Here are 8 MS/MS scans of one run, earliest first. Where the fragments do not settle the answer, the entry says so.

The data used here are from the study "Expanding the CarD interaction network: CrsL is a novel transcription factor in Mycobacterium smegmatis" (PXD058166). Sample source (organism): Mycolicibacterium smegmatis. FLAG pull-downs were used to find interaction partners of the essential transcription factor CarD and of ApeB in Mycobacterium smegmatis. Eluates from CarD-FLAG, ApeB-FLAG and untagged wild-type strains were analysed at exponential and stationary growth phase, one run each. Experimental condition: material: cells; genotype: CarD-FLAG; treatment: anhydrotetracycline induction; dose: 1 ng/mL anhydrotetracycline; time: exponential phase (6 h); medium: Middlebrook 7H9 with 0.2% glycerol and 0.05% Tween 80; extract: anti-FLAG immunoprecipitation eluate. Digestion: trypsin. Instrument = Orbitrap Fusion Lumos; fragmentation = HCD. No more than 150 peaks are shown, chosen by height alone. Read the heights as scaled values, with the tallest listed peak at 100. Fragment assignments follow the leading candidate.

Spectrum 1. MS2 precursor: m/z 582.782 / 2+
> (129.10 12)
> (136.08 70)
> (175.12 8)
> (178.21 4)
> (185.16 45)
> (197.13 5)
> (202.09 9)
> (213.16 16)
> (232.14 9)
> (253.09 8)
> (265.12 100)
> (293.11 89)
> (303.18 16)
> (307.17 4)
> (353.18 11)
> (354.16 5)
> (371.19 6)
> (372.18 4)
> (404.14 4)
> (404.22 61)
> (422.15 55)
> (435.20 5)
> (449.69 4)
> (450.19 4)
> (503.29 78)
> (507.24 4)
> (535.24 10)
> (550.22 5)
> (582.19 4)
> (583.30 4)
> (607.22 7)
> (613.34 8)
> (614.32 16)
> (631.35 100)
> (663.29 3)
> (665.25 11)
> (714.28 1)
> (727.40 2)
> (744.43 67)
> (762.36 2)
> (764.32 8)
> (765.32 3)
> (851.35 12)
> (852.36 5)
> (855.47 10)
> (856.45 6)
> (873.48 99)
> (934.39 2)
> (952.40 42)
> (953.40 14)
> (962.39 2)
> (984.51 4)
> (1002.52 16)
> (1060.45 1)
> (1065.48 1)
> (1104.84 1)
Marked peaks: y_1 = 175.12; y_3 = 435.20; y_4 = 550.22; y_5 = 665.25; y_6 = 764.32; y_7 = 851.35; y_8 = 952.40; y_9 = 1065.48; b_2 = 213.16; y_8-H2O = 934.39; a_2 = 185.16; y_6 M+1 = 765.32; y_7 M+1 = 852.36; y_8 M+1 = 953.40
Proposed peptide: VITSVDDEMR
Confidence: 90%
Modifications: none; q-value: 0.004; Measured neutral mass: 1163.549 Da

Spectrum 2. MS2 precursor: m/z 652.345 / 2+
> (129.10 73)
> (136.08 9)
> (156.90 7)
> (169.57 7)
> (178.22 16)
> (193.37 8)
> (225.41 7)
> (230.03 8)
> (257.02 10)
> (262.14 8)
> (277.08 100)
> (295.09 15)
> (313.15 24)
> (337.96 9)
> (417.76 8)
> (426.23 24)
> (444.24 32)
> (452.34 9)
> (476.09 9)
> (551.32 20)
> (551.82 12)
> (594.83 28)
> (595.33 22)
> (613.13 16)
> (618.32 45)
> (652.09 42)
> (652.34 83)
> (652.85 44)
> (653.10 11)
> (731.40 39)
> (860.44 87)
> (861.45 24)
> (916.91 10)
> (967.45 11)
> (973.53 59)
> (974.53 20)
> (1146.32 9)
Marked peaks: y_7 = 860.44; y_7 M+1 = 861.45
Proposed peptide: KQWDTRAEIR isolated at M+1
Confidence: 25%
Could also be: KQ[+0.9840]WDTRAEIR (prob. 10%)
The extra dalton could be deamidation or an isotope peak.
Measured neutral mass: 1302.675 Da (M+1 peak)

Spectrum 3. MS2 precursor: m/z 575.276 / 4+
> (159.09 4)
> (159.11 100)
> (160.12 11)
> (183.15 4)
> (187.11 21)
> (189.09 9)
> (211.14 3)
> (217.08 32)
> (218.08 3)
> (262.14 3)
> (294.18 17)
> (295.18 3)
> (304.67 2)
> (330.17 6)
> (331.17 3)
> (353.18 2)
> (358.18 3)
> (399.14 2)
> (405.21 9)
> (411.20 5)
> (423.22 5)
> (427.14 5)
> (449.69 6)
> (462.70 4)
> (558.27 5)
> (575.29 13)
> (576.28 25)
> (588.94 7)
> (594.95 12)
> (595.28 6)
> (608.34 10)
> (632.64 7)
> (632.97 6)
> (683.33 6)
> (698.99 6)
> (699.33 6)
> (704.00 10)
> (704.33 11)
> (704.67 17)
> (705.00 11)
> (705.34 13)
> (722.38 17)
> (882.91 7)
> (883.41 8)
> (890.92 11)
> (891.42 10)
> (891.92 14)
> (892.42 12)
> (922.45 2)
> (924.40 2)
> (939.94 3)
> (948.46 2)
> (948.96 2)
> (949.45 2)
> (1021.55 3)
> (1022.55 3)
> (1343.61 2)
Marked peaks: y_2 = 294.18; y_3 = 423.22; y_5 = 608.34; y_5++ = 304.67; y_6 = 722.38; y_8 = 1021.55; y_14++ = 891.92; y_14+++ = 594.95; y_15++ = 948.46; y_15+++ = 632.64; y_17+++ = 704.67; b_2 = 187.11; y_3-H2O = 405.21; y_6-NH3++ = 353.18; y_14-H2O++ = 882.91; y_15-NH3++ = 939.94; a_2 = 159.11; int. LP-CO = 183.15; int. SE-CO = 189.09; int. LP = 211.14; int. SE = 217.08; int. SEL = 330.17; int. PIM[+15.9949] = 358.18; immonium W = 159.09; a_2 M+1 = 160.12; int. SE M+1 = 218.08; y_2 M+1 = 295.18; int. SEL M+1 = 331.17; y_14+++ M+1 = 595.28; y_15+++ M+1 = 632.97; y_17+++ M+1 = 705.00; y_14-H2O++ M+1 = 883.41; y_14++ M+1 = 892.42; y_15++ M+1 = 948.96; y_15++ M+2 = 949.45; y_8 M+1 = 1022.55
Proposed peptide: SVSELPIM[+15.9949]HQDWLNGKEFK with an aluminium ion in place of three protons (+23.958 Da); the site is not settled
Confidence: 35%
Measured neutral mass: 2297.075 Da

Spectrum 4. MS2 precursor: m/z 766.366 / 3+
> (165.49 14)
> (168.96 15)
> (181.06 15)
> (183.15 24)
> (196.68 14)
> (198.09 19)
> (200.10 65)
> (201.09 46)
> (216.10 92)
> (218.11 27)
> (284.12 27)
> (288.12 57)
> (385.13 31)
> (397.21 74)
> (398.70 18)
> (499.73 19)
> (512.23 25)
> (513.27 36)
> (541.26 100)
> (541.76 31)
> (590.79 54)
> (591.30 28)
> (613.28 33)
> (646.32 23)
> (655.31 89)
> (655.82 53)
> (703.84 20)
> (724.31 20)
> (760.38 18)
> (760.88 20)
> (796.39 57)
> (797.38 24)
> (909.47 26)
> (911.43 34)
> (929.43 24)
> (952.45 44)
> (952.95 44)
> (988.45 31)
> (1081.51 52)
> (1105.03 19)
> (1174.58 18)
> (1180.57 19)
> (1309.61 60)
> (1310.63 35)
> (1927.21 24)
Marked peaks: y_2 = 218.11; y_10 = 988.45; b_5 = 513.27; b_8 = 796.39; b_8++ = 398.70; b_9 = 909.47; b_11 = 1081.51; b_11++ = 541.26; b_12 = 1180.57; b_12++ = 590.79; b_13 = 1309.61; b_13++ = 655.31; b_14++ = 703.84; b_15++ = 760.38; y_2-H2O = 200.10; y_2-NH3 = 201.09; y_3-NH3 = 288.12; b_13-H2O++ = 646.32; b_19-H2O++ = 952.45; int. SQ-H2O = 198.09; int. SQ = 216.10; int. DPA = 284.12; int. PADL = 397.21; int. PLADD = 512.23; int. PLADDT = 613.28; b_11++ M+1 = 541.76; b_12++ M+1 = 591.30; b_13++ M+1 = 655.82; b_15++ M+1 = 760.88; b_19-H2O++ M+1 = 952.95
Proposed peptide: PAKTDPADLGDVEPLADDTASQA
Confidence: 90%
Modifications: none; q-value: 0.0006; Measured neutral mass: 2296.076 Da

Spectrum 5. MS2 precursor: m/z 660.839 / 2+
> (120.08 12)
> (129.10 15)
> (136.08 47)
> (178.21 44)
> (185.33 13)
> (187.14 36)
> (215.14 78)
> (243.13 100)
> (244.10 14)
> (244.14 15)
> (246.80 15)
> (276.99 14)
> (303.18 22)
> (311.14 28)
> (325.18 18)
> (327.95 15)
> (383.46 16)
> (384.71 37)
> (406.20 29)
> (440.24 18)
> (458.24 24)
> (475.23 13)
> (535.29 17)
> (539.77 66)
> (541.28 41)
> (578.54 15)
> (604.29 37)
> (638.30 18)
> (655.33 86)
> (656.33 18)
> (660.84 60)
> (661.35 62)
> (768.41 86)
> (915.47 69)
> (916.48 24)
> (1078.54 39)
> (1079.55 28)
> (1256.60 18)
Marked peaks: y_3 = 303.18; y_4 = 440.24; y_5 = 541.28; y_6 = 655.33; y_7 = 768.41; y_7++ = 384.71; y_8 = 915.47; y_8++ = 458.24; y_9 = 1078.54; y_9++ = 539.77; y_10++ = 604.29; b_2 = 243.13; b_3 = 406.20; y_6-NH3 = 638.30; a_2 = 215.14; prec++ = 660.84; int. YF = 311.14; immonium F = 120.08; immonium Y = 136.08; b_2 M+1 = 244.14; y_6 M+1 = 656.33; y_8 M+1 = 916.48; y_9 M+1 = 1079.55
Proposed peptide: LEYFINTHGAR
Confidence: 99%
Modifications: none; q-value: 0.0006; Measured neutral mass: 1319.663 Da

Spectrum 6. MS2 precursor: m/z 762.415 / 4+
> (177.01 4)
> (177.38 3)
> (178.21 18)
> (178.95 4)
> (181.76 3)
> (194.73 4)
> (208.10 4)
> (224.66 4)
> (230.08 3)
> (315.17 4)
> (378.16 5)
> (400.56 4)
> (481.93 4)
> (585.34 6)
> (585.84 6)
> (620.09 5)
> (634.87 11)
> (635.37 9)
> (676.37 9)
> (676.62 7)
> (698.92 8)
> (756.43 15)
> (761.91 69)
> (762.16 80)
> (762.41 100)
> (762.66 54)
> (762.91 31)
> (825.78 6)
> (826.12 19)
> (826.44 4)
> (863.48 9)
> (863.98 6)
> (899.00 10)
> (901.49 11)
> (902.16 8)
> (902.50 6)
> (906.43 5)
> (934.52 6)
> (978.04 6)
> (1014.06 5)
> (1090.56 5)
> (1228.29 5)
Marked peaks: y_12++ = 585.34; y_13++ = 634.87; y_14++ = 698.92; y_15++ = 756.43; y_17++ = 863.48; y_18++ = 899.00; y_19++ = 934.52; y_20++ = 978.04; y_26+++ = 825.78; y_29+++ = 901.49; b_3 = 230.08; b_11 = 906.43; b_13 = 1090.56; prec++++ = 761.91; y_12++ M+1 = 585.84; y_13++ M+1 = 635.37; prec++++ M+1 = 762.16; prec++++ M+2 = 762.41; prec++++ M+3 = 762.66; y_26+++ M+1 = 826.12; y_17++ M+1 = 863.98
Proposed peptide: GGDLGGLHAGALASAADVDKVIDGAVAAVAARR isolated at M+2
Confidence: 90%
Modifications: none; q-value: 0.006; Measured neutral mass: 3045.631 Da (M+2 peak)

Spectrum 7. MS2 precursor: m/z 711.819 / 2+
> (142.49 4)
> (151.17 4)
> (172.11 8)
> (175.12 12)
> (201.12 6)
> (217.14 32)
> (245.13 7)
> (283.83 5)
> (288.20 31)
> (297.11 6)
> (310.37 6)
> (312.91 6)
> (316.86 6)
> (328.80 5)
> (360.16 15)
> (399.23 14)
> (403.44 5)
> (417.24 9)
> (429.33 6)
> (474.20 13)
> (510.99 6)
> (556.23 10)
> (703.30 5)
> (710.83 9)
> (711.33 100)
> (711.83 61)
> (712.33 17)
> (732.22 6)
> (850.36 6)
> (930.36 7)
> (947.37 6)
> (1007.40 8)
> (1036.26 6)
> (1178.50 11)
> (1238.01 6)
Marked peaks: y_1 = 175.12; y_2 = 288.20; y_3 = 417.24; y_4 = 556.23; y_5 = 703.30; y_6 = 850.36; y_9 = 1178.50; b_2 = 245.13; b_3 = 360.16; y_3-H2O = 399.23; y_7-NH3 = 947.37; y_7-NH3++ = 474.20; a_2 = 217.14
Proposed peptide: MLDVNFFDELR with an aluminium ion in place of three protons (+23.958 Da) (unlocalised)
Confidence: 90%
Measured neutral mass: 1421.623 Da

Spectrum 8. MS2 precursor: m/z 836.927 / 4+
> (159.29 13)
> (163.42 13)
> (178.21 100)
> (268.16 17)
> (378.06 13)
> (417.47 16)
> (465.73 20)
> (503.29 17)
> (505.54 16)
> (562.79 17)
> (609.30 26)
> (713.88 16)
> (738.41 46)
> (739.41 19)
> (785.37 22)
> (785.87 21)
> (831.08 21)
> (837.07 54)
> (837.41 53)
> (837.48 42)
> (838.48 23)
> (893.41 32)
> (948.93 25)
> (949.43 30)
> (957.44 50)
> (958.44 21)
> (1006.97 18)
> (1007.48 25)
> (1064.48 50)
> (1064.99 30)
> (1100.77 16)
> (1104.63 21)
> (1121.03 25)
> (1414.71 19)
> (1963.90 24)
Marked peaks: y_12++ = 785.37; y_14++ = 893.41; y_15++ = 957.44; y_16++ = 1006.97; y_17++ = 1064.48; y_18++ = 1121.03; b_6 = 738.41; b_10 = 1104.63; int. PGL = 268.16; b_6 M+1 = 739.41; y_12++ M+1 = 785.87; y_17++ M+1 = 1064.99
Proposed peptide: LREPLEVPGLLDVQTDSFEW[+31.9898]LVGSDRWR
Confidence: 20%
Could also be: LREPLEVPGLLDVQTDSFEWLVGSDRW[+31.9898]R (prob. 20%)
Localization is not certain.
Measured neutral mass: 3343.679 Da